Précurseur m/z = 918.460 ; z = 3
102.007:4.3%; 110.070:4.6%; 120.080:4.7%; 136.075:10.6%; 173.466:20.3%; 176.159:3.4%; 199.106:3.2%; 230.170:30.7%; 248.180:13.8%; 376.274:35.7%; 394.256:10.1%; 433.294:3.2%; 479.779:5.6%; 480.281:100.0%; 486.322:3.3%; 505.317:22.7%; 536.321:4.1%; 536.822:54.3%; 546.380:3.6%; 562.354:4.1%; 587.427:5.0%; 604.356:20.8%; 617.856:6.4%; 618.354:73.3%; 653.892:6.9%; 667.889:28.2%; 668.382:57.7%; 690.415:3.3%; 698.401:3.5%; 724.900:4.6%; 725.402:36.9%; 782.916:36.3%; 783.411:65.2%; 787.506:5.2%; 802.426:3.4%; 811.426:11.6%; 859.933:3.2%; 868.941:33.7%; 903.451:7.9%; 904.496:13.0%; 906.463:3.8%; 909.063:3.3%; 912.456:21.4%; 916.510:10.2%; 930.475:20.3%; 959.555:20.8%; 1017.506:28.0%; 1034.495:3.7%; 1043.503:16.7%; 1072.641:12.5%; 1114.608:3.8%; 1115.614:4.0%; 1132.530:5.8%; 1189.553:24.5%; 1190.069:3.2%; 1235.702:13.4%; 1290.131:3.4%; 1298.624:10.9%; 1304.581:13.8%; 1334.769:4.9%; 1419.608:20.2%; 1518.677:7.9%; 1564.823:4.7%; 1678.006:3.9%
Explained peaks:
| m/z | ion |
|---|---|
| 376.274 | y1 |
| 505.317 | y2 |
| 668.382 | y3 |
| 783.411 | y4 |
| 930.475 | y5 |
| 1017.506 | y6 |
| 1132.530 | y7 |
| 1189.553 | y8 |
| 1304.581 | y9 |
| 1419.608 | y10 |
| 1518.677 | y11 |
| 587.427 | b1 |
| 787.506 | b3 |
| 394.256 | b3^2 |
| 959.555 | b5 |
| 480.281 | b5^2 |
| 1072.641 | b6 |
| 536.822 | b6^2 |
| 1235.702 | b7 |
| 618.354 | b7^2 |
| 1334.769 | b8 |
| 667.889 | b8^2 |
| 725.402 | b9^2 |
| 1564.823 | b10 |
| 782.916 | b10^2 |
| 811.426 | b11^2 |
| 868.941 | b12^2 |
| 912.456 | b13^2 |
| 1043.503 | b15^2 |
| 802.426 | b11-H2O^2 |
| 859.933 | b12-H2O^2 |
| 903.451 | b13-H2O^2 |
| 1034.495 | b15-H2O^2 |
| 120.080 | Imm-F |
| 136.075 | Imm-Y |
| 230.170 | whole tag |
Sequence: [+229.1629]-K[+229.1629]AEGDLYVDDGDSFDYEK[+229.1629]
Conf.: confident
Intensity explained: 83%; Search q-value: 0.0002; Protein match: alpha-glucosidase (CTHT_0064960, G0SG42); Position in protein: 856-873; Taxon: Chaetomium thermophilum; Neutral mass: 2752.358 Da

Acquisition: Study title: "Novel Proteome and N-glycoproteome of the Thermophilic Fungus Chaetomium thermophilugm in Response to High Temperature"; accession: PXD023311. Sample from Thermochaetoides thermophila. The sample: strain: CGMCC 3.17990; material: mycelium; medium: CCM medium; time: 3 days growth; temperature: 30, 50 and 55 °C mixed in one TMT set; fraction: 3. The proteins had been digested by trypsin. Tandem mass spectra were obtained on Q Exactive Plus by means of HCD fragmentation.